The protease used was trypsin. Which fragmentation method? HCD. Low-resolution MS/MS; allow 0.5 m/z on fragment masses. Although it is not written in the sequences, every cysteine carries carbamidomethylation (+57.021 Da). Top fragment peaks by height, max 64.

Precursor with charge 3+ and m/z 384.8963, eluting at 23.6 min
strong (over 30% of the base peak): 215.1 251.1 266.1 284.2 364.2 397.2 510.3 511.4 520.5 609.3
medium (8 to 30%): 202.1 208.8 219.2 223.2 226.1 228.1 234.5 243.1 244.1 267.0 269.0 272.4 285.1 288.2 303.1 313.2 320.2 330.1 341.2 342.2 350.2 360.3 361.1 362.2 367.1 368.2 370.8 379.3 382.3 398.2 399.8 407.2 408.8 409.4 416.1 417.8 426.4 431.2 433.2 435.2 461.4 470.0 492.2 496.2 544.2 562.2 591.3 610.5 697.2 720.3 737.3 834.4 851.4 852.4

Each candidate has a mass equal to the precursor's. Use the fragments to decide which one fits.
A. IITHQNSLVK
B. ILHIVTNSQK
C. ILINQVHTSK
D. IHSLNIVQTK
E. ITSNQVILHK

ITSNQVILHK, labeled E. Matched b and y ions stand at 3 for A, 4 for B, 5 for C, 3 for D and 12 for E.

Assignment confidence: high, 99%
Fragment assignments: 215.1 is b2+, 266.1 is y2-H2O+, 284.2 is y2+, 397.2 is y3+, 416.1 is b4+, 426.4 is y7++ or b8-H2O++, 435.2 is b8++, 470.0 is y8++, 510.3 is y4+, 511.4 is y4+ iso1, 520.5 is y9++, 544.2 is b5+, 609.3 is y5+, 610.5 is y5+ iso1, 737.3 is y6+, 851.4 is y7+ or b8-H2O+